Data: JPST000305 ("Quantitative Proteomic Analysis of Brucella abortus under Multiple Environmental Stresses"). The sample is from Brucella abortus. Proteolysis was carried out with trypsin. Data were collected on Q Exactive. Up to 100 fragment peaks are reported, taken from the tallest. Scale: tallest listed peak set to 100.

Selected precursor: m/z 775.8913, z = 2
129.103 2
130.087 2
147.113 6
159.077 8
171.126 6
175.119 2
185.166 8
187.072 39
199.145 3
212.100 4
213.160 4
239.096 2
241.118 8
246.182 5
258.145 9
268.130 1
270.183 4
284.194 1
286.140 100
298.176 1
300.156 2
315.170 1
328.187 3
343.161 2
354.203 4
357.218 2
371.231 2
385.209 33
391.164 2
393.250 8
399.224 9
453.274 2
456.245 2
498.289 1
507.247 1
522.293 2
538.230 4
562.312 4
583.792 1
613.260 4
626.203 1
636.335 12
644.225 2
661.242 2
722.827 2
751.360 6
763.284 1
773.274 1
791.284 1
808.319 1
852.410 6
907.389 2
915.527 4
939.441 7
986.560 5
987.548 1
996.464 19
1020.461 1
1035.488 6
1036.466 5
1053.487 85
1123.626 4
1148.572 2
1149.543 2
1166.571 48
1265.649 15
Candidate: DAVVLGGSTDNEFVK, 99%
Chemical formula: C67H107N17O25
Error: +3.6 ppm
Backbone bonds with an ion: 13 of 14
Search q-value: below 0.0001
Protein: Alkyl hydroperoxide reductase C (ahpC, Q578J3)
Taxon: Brucella abortus
Labelled peaks:
m/z 129.103: y_1-H2O
m/z 130.087: y_1-NH3
m/z 147.113: y_1
m/z 159.077: a_2
m/z 185.166: internal VL-CO
m/z 187.072: b_2
m/z 199.145: internal VV
m/z 213.160: internal VL
m/z 246.182: y_2
m/z 258.145: a_3
m/z 268.130: b_3-H2O
m/z 270.183: internal AVV
m/z 286.140: b_3
m/z 385.209: b_4
m/z 391.164: internal NEF
m/z 393.250: y_3
m/z 498.289: b_5
m/z 522.293: y_4
m/z 583.792: y_11++
m/z 636.335: y_5
m/z 751.360: y_6
m/z 852.410: y_7
m/z 939.441: y_8
m/z 996.464: y_9
m/z 1036.466: y_10-NH3
m/z 1053.487: y_10
m/z 1148.572: y_11-H2O
m/z 1149.543: y_11-NH3
m/z 1166.571: y_11
m/z 1265.649: y_12